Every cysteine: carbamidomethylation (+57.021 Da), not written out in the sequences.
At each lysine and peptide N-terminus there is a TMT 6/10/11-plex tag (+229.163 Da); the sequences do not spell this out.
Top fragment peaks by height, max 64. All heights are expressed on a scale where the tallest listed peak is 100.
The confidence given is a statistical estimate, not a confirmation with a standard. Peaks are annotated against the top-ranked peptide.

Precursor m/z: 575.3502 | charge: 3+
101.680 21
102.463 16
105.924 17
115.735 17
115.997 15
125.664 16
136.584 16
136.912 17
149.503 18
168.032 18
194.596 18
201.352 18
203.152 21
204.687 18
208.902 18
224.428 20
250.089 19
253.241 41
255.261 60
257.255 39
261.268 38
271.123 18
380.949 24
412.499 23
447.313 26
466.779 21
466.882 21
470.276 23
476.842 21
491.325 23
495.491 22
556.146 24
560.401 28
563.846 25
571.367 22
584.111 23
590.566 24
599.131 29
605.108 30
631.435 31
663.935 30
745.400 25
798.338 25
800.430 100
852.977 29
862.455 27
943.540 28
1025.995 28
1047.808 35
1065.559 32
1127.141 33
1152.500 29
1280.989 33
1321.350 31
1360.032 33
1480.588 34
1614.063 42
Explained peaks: y2 at 447.313; y3 at 560.401; b3 at 571.367; y4 at 631.435; b5 at 800.430
Peptide: LLDNDPPVALAK - fairly high, 90%
Theoretical neutral mass: 1723.0286 Da | Precursor error: +0.1 ppm | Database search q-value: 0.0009 | Protein match: Protein disulfide-isomerase (MGAL_10B041861, A0A8B6G1S8) | Organism: Mytilus galloprovincialis

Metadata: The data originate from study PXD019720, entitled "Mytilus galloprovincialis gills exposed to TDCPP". Material from Mytilus galloprovincialis was analysed. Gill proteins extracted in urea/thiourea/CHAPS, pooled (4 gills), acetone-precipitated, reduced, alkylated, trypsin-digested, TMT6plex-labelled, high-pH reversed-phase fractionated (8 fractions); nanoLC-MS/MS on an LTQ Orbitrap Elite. Conditions of this sample: run type: fraction series; material: gills; mixed conditions: control, solvent control (acetone) and TDCPP 10 µg/L at 7 and 28 days; extract: high pH reversed-phase peptide fraction; fraction: fraction 4. The proteins underwent trypsin digestion. The peptides were measured on LTQ Orbitrap Elite.